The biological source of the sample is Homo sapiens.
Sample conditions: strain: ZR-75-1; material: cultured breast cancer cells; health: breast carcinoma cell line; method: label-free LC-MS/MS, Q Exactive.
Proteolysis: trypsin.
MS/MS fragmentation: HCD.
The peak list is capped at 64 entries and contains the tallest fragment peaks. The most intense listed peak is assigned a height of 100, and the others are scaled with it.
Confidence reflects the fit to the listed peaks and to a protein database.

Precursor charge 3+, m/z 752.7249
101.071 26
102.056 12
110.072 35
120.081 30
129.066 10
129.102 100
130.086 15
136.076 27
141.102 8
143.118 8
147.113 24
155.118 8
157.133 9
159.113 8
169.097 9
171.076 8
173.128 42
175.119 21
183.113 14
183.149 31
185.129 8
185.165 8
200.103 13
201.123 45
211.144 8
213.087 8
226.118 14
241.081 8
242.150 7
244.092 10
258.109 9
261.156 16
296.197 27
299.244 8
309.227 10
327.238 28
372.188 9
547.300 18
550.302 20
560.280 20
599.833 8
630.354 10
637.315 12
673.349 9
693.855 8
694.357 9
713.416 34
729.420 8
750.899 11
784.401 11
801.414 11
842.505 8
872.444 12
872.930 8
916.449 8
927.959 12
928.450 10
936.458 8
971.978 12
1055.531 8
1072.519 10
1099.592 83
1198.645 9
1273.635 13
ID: LSLAQEDLISNRN[Deamidated]QIGNQNK (prob. 80%); or LSLAQEDLISNRNQ[Deamidated]IGNQNK (prob. 15%); or LSLAQEDLISN[Deamidated]RNQIGNQNK (prob. 5%)
Same sequence; the site is what is uncertain.
Protein: Early endosome antigen 1 (EEA1, Q15075)
Organism: Homo sapiens
Precursor neutral mass: 2255.153 Da
Ions assigned for the leading candidate:
y1	147.11
y2	261.16
y5	560.28
y7	801.41
y8	916.45
y11	1273.64
y11^2	637.32
y12^2	693.86
y15^2	872.44
y16^2	936.46
y17^2	971.98
b2	201.12
b19^2	1055.53
y1-H2O	129.10
y1-NH3	130.09
y3-NH3	372.19
y7-NH3	784.40
y16-NH3^2	927.96
b2-H2O	183.11
b3-H2O	296.20
a2	173.13
immonium Q	101.07
immonium E	102.06
y12^2 M+1	694.36